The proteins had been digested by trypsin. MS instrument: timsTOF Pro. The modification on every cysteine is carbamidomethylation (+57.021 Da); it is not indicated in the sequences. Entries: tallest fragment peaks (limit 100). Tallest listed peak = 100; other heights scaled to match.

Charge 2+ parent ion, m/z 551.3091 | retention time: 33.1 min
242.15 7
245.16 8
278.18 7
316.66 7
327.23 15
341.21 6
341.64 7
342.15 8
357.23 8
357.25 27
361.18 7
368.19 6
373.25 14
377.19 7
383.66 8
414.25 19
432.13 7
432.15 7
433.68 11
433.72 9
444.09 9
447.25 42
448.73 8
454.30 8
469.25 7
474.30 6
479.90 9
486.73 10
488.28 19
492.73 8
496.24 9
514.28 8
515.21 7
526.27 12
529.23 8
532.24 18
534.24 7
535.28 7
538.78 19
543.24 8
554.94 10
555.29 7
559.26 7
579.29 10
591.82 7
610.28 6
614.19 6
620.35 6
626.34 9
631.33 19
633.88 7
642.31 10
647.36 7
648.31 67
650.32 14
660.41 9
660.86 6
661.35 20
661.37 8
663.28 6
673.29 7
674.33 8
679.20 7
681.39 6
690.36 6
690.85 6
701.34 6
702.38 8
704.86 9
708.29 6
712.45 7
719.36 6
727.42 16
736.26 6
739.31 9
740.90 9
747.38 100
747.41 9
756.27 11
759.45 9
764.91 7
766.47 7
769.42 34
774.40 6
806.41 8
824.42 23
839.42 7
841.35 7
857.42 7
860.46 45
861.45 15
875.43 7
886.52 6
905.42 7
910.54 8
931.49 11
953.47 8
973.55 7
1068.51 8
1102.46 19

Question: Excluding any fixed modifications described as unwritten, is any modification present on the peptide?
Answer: No, there is none to report.

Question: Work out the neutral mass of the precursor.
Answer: Using (m/z − 1.00728) × 2, the mass is 1100.604 Da.

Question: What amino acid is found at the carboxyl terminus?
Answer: Arginine, R.

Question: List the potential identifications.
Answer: GAIIVCDVVR (99%)

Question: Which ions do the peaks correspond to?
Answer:
747.38	y6
648.31	y5
860.46	y7
488.28	y4
373.25	y3
454.30	b5
514.28	y9-NH3(2+)
242.15	b3
973.55	y8

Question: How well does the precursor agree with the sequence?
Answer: theoretical_mz=551.3079; error=+2.2 ppm.

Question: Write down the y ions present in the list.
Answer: y3, y4, y5, y6, y7 and y8.

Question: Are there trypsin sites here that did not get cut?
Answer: The peptide contains none.